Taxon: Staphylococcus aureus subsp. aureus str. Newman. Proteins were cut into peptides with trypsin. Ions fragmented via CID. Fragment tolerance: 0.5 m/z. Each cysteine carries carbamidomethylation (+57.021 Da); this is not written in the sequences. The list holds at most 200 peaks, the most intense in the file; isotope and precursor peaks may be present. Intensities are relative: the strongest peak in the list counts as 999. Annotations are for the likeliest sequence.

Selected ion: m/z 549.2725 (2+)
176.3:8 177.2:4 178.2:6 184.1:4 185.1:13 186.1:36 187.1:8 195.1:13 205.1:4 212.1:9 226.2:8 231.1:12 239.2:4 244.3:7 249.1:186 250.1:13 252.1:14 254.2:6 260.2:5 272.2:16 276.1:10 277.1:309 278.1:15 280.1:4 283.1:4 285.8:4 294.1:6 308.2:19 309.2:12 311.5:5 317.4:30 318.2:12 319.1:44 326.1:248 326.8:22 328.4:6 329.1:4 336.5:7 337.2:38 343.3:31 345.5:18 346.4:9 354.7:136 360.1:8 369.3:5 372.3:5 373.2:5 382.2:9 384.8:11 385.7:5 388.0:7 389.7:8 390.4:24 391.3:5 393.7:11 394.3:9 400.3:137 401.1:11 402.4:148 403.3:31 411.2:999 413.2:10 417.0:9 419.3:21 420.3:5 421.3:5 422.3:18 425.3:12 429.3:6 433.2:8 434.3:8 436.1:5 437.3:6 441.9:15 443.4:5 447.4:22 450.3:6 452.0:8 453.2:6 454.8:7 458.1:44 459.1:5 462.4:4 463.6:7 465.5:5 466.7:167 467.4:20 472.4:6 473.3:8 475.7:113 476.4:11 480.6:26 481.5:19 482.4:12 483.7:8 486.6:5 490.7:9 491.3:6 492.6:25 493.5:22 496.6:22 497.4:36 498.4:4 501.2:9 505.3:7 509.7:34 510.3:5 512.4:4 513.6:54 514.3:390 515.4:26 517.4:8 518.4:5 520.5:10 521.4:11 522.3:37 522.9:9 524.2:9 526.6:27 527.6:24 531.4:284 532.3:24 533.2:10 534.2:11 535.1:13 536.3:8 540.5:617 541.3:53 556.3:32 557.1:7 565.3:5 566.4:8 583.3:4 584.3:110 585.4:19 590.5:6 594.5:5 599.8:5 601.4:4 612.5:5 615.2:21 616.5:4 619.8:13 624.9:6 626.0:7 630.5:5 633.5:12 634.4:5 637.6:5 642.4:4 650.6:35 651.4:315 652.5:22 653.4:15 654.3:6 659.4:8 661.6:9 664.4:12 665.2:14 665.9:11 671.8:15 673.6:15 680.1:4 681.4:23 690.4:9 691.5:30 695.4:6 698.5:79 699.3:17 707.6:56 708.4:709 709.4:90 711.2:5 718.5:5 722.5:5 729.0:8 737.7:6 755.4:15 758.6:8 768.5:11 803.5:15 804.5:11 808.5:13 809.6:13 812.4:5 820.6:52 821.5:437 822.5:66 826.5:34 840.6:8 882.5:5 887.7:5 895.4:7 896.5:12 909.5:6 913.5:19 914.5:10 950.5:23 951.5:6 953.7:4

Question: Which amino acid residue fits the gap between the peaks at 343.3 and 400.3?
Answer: The gap equals 57.0 and corresponds to glycine (G), which has a residue mass of 57.0.

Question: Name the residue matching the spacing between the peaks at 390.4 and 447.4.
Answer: Observed 57.0, residue mass 57.0, matched to glycine (G).

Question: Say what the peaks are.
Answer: y3 +ASR[+10.0083] 343.3, y4 +G 400.3, y5 +N 514.3, y6 +H 651.4, y7 +G 708.4, y7^2 354.7, y8 +L 821.5, y8^2 411.2, y9 +E 950.5, y9^2 475.7, b2 +FE 277.1, b3 +L 390.4, b4 +G 447.4, b5 +H 584.3, b6 +N 698.5, b8 +GA 826.5, y7-NH3 691.5, y8-H2O^2 402.4, y9-H2O^2 466.7, b6-NH3 681.4, a2 249.1, a4 419.3, y6^2 or y3-NH3 326.1, precursor-H2O^2 540.5, b3 isotope 391.3, y4 isotope 401.1, y5 isotope 515.4, b5 isotope 585.4, y6 isotope 652.5, b6 isotope 699.3, y7 isotope 709.4, y8 isotope 822.5, y9 isotope 951.5

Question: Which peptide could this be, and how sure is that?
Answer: FELGHNGASR[+10.0083]
How sure: high, 99%

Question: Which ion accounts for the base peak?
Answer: The peak at m/z 411.2 is the ion y8^2, which here means the last 8 residues (LGHNGASR), charge 2+.

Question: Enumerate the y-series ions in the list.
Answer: y3, y4, y5, y6, y7, y8 and y9.

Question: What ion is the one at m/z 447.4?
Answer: At m/z 447.4 the ion is b4, which denotes the first 4 residues (FELG), charge 1+.